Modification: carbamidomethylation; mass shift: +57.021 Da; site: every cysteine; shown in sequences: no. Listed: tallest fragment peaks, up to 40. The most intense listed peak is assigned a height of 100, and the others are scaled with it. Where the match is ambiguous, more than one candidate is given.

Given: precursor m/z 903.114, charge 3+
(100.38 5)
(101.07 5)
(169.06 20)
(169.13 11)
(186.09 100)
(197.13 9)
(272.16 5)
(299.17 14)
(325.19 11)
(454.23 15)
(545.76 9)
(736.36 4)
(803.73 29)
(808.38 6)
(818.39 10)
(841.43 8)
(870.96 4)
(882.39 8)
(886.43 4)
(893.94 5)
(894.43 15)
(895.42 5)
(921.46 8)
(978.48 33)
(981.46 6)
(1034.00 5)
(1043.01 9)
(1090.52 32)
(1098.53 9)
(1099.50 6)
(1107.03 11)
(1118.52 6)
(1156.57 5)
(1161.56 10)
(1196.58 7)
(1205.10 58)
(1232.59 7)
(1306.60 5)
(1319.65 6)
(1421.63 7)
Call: GQIPVQEPQEIQQAAPEQKQDMSK [90%]
Elemental formula: C114H187N33O41S | Calculated mass: 2706.3283 Da | Share of listed intensity explained: 77% | Bond coverage: 10 of 23 | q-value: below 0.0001 | Protein's organism: Bacteroides intestinalis | Order not fixed by the main ion series: G1-Q2, P8-Q13, P16-Q18, K19-K24
Assigned peaks:
(100.38 5) <unknown>
(101.07 5) <imm. Q>
(169.06 20) <b2-NH3>
(169.13 11) <internal-PV-CO>
(186.09 100) <b2>
(197.13 9) <internal-PV>
(272.16 5) <unknown>
(299.17 14) <b3>
(325.19 11) <internal-PVQ>
(454.23 15) <internal-PVQE>
(545.76 9) <y9 2+>
(736.36 4) <y6>
(803.73 29) <y21 3+>
(808.38 6) <unknown>
(818.39 10) <unknown>
(841.43 8) <y22 3+>
(870.96 4) <unknown>
(882.39 8) <unknown>
(886.43 4) <unknown>
(893.94 5) <unknown>
(894.43 15) <unknown>
(895.42 5) <unknown>
(921.46 8) <unknown>
(978.48 33) <y17 2+>
(981.46 6) <unknown>
(1034.00 5) <y18-H2O 2+>
(1043.01 9) <y18 2+>
(1090.52 32) <y9>
(1098.53 9) <unknown>
(1099.50 6) <unknown>
(1107.03 11) <y19 2+>
(1118.52 6) <unknown>
(1156.57 5) <y20 2+>
(1161.56 10) <y10>
(1196.58 7) <y21-NH3 2+>
(1205.10 58) <y21 2+>
(1232.59 7) <y11>
(1306.60 5) <unknown>
(1319.65 6) <unknown>
(1421.63 7) <unknown>

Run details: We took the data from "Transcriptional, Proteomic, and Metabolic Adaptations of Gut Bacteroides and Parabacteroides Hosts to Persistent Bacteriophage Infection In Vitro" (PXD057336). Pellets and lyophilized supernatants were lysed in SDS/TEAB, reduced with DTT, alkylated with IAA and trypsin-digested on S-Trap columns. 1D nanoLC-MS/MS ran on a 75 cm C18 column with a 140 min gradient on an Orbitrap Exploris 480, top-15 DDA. Proteolytic enzyme: trypsin. These are HCD spectra acquired on Orbitrap Exploris 480.